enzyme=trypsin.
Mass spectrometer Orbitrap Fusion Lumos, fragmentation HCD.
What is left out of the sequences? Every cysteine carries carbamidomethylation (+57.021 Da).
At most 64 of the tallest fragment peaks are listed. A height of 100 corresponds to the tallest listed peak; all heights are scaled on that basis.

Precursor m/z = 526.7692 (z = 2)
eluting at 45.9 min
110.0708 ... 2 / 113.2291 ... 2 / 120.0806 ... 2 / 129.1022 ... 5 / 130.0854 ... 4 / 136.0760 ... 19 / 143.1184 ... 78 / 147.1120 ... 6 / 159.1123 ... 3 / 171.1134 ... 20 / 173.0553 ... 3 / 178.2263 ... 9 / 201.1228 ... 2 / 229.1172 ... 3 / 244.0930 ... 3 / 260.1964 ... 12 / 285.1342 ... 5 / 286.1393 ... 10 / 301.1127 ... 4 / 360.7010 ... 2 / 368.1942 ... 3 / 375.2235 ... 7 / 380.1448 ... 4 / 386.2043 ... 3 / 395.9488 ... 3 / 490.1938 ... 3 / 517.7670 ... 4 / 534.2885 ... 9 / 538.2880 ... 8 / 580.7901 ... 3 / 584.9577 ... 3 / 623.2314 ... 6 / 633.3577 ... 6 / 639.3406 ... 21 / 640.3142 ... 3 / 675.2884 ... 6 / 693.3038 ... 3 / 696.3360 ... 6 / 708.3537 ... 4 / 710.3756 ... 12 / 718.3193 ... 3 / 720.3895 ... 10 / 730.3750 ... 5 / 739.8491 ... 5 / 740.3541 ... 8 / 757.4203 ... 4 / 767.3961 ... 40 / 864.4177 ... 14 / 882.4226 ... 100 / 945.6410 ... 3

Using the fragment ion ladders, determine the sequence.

In neutral form, the 2+ precursor at m/z 526.7692 has a mass of 1051.524 Da.

Reading from the C-terminal end, the y series starts at water plus a proton (19.018):
y1 147.1120: +128.0942 = K
y2 260.1964: +113.0844 = L/I
y3 375.2235: +115.0271 = D
y4 538.2880: +163.0645 = Y
y5 639.3406: +101.0526 = T
y6 710.3756: +71.0350 = A
y7 767.3961: +57.0205 = G
y8 882.4226: +115.0265 = D
Step from the last y ion to MH+: 170.11 = perhaps A + V, or G + L/I (order unknown)

b-ion ladder, read starting at the N-terminus, from a single proton (1.007):
b2 171.1134: +170.1061 = perhaps A + V, or G + L/I (order unknown)
b3 286.1393: +115.0259 = D

These steps get as far as (170.1061 Da)DGATYDLK, leaving the gaps open. I and L are not distinguished.

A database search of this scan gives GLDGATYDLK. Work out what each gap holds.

GL accounts for the 170.1061 gap (calc. 170.106).
The peptide's calculated mass is 1051.519 Da.

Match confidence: almost certain
Matched peaks:
129.1022: y1-H2O
130.0854: y1-NH3
136.0760: immonium Y
143.1184: a2
147.1120: y1
171.1134: b2
173.0553: internal-DG
201.1228: internal-LD-CO
229.1172: internal-LD
244.0930: internal-DGA
260.1964: y2
286.1393: b3
375.2235: y3
380.1448: internal-TYD
517.7670: precursor-H2O^2
538.2880: y4
639.3406: y5
710.3756: y6
767.3961: y7
864.4177: y8-H2O
882.4226: y8